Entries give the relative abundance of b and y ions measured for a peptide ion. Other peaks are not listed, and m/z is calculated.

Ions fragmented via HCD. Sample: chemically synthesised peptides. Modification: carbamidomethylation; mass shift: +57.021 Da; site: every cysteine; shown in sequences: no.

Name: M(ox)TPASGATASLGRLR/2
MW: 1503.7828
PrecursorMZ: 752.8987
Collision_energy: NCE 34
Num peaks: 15
175.119 220 y(1)
249.090 75 b(2)
288.203 34 y(2)
501.296 32 y(10)^2+
544.812 31 y(11)^2+
580.331 20 y(12)^2+
628.857 999 y(13)^2+
679.381 134 y(14)^2+
701.442 27 y(6)
772.479 20 y(7)
873.526 40 y(8)
1001.585 61 y(10)
1088.617 76 y(11)
1159.654 35 y(12)
1256.707 95 y(13)

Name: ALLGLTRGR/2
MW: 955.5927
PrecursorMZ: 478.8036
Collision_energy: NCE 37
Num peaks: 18
175.119 197 y(1)
185.128 999 b(2)
232.140 167 y(2)
245.148 31 y(4)^2+
298.213 71 b(3)
301.690 53 y(5)^2+
330.201 190 y(6)^2+
355.234 119 b(4)
386.743 773 y(7)^2+
388.242 29 y(3)
443.285 496 y(8)^2+
489.289 122 y(4)
602.373 72 y(5)
659.395 558 y(6)
725.467 45 b(7)
772.479 471 y(7)
782.488 44 b(8)
885.563 20 y(8)

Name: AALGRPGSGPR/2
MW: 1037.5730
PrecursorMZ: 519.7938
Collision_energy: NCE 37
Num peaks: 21
143.081 193 b(2)
175.119 170 y(1)
237.127 8 y(5)^2+
256.166 47 b(3)
272.172 33 y(2)
285.653 48 y(6)^2+
313.187 20 b(4)
329.193 37 y(3)
363.704 27 y(7)^2+
392.215 50 y(8)^2+
416.225 20 y(4)
448.757 71 y(9)^2+
469.288 220 b(5)
473.247 47 y(5)
484.275 39 y(10)^2+
570.299 999 y(6)
623.362 24 b(7)
710.394 59 b(8)
767.416 326 b(9)
783.422 17 y(8)
864.469 55 b(10)

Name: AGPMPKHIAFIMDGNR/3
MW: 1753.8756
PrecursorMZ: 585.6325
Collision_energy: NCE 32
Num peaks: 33
129.066 84 b(2)
175.119 115 y(1)
226.119 231 b(3)
296.629 19 y(5)^2+
346.183 635 y(3)
353.171 34 y(6)^2+
357.159 41 b(4)
360.187 141 b(7)^2+
416.729 230 b(8)^2+
452.247 371 b(9)^2+
454.212 12 b(5)
461.210 369 y(4)
525.781 198 b(10)^2+
582.307 56 b(6)
582.323 56 b(11)^2+
587.295 115 y(10)^2+
592.251 999 y(5)
647.844 12 b(12)^2+
651.343 31 y(11)^2+
699.869 240 y(12)^2+
705.335 448 y(6)
719.366 272 b(7)
765.389 67 y(13)^2+
813.916 28 y(14)^2+
832.450 71 b(8)
842.427 35 y(15)^2+
852.403 542 y(7)
903.487 81 b(9)
923.440 383 y(8)
1036.524 76 y(9)
1050.555 53 b(10)
1163.639 20 b(11)
1173.583 47 y(10)

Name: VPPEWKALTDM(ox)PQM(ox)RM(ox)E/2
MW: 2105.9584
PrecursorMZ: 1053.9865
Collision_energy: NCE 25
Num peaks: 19
197.128 262 b(2)
423.224 143 b(4)
609.303 194 b(5)
737.398 175 b(6)
808.435 88 b(7)
823.344 230 y(6)
842.878 85 y(13)^2+
921.519 153 b(8)
955.926 270 y(15)^2+
970.379 396 y(7)
980.460 110 b(16)^2+
1004.452 999 y(16)^2+
1085.406 103 y(8)
1137.594 445 b(10)
1186.454 191 y(9)
1299.538 137 y(10)
1370.575 136 y(11)
1498.670 84 y(12)
1910.844 105 y(15)

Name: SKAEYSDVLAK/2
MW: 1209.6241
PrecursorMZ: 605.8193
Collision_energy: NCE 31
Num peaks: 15
147.113 404 y(1)
216.134 750 b(2)
218.150 186 y(2)
287.171 197 b(3)
331.234 131 y(3)
416.214 122 b(4)
430.302 121 y(4)
562.303 115 y(10)^2+
579.277 179 b(5)
632.361 106 y(6)
795.425 374 y(7)
880.405 197 b(8)
924.467 319 y(8)
995.504 999 y(9)
1064.526 103 b(10)

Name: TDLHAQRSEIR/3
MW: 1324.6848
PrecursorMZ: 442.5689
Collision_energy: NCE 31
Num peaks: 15
175.119 130 y(1)
217.082 237 b(2)
288.203 270 y(2)
330.693 54 y(5)^2+
394.722 167 y(6)^2+
430.241 777 y(7)^2+
455.230 31 b(8)^2+
498.770 999 y(8)^2+
504.278 36 y(4)
519.752 64 b(9)^2+
538.262 37 b(5)
555.312 763 y(9)^2+
576.294 34 b(10)^2+
612.826 376 y(10)^2+
822.422 55 b(7)

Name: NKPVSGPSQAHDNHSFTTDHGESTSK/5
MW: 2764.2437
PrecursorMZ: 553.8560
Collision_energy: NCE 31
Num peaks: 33
147.113 274 y(1)
234.145 71 y(2)
243.145 319 b(2)
373.177 203 y(7)^2+
422.225 112 y(4)
430.691 47 y(8)^2+
439.266 73 b(4)
478.548 99 y(13)^3+
481.215 113 y(9)^2+
516.562 129 y(14)^3+
531.739 259 y(10)^2+
554.905 652 y(15)^3+
583.320 219 b(6)
600.591 212 y(16)^3+
605.273 158 y(11)^2+
608.289 311 y(6)
609.797 59 b(12)^2+
624.270 325 y(17)^3+
648.789 250 y(12)^2+
666.818 68 b(13)^2+
666.956 72 y(18)^3+
695.967 234 y(19)^3+
717.318 69 y(13)^2+
728.318 250 y(20)^3+
745.348 146 y(7)
747.325 412 y(21)^3+
776.336 999 y(22)^3+
809.358 186 y(23)^3+
831.853 76 y(15)^2+
900.383 106 y(16)^2+
935.901 89 y(17)^2+
961.422 99 y(9)
1062.470 72 y(10)